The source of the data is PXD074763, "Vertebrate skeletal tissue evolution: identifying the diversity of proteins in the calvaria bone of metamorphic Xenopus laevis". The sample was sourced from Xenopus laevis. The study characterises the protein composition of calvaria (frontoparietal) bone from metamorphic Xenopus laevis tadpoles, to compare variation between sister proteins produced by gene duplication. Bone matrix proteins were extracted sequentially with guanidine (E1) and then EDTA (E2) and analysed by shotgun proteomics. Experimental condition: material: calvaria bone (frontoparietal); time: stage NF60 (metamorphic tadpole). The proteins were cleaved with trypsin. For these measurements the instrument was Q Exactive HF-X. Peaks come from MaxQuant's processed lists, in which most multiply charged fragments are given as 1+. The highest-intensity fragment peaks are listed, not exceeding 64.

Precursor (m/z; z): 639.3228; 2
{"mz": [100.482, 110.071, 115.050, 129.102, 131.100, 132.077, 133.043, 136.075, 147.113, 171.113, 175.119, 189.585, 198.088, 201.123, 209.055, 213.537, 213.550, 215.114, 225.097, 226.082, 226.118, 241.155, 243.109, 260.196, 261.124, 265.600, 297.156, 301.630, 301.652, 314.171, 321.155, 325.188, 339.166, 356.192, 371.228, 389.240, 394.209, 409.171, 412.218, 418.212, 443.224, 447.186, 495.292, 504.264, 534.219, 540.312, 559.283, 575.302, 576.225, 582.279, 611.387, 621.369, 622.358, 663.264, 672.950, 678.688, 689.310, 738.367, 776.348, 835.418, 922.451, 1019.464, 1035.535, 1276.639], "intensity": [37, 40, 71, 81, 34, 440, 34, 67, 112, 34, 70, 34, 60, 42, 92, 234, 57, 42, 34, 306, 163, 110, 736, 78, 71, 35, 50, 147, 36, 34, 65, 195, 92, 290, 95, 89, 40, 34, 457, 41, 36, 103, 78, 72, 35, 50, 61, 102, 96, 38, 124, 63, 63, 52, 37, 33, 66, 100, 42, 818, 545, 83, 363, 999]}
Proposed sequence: NQLSPYADELK (firm, 99%)
PTMs: none
Calculated monoisotopic mass: 1276.6299 Da
Error: +0.9 ppm
Matched intensity: 51%
Bond coverage: 9 of 10
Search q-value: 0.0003
Measured neutral mass: 1276.631 Da
Residues whose order the peaks leave open: N1-Q2
Matched peaks: y1-H2O (129.102), Y immonium (136.075), y1 (147.113), internal-LS (201.123), a2 (215.114), b2-H2O (225.097), b2-NH3 (226.082), b2 (243.109), y2 (260.196), internal-PY (261.124), b3-NH3 (339.166), b3 (356.192), y3-H2O (371.228), y3 (389.240), y7++ (418.212), b4 (443.224), internal-PYAD (447.186), y4 (504.264), y5 (575.302), internal-PYADE (576.225), internal-PYADEL (689.310), y6 (738.367), y7 (835.418), y8 (922.451), y9 (1035.535)